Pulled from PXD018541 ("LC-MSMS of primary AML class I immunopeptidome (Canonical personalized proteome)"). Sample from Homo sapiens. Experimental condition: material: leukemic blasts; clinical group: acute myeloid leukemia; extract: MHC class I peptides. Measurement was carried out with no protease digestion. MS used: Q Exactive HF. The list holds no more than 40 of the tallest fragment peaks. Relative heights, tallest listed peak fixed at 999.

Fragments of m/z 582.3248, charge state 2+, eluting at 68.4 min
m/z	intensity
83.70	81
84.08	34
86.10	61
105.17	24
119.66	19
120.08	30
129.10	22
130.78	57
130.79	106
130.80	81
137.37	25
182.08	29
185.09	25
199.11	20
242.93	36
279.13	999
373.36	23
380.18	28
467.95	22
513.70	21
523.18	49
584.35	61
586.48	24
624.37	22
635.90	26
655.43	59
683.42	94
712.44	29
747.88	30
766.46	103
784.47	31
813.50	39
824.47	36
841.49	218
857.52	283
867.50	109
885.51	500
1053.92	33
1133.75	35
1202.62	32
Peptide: RLNLSVTTPY [99%]
Mods: none; Theoretical neutral mass: 1162.6346 Da; Mass error: +0.4 ppm; Matched intensity: 67%; Bond coverage: 5 of 9; Taxon: Homo sapiens; Precursor neutral mass: 1162.635 Da
Marked peaks:
* 279.13 = y2
* 885.51 = b8
* 857.52 = a8
* 867.50 = b8-H2O
* 766.46 = b7-H2O
* 683.42 = b6
* 86.10 = imm L/I
* 584.35 = b5
* 655.43 = a6
* 784.47 = b7
* 182.08 = y1
* 380.18 = y3
* 199.11 = int TP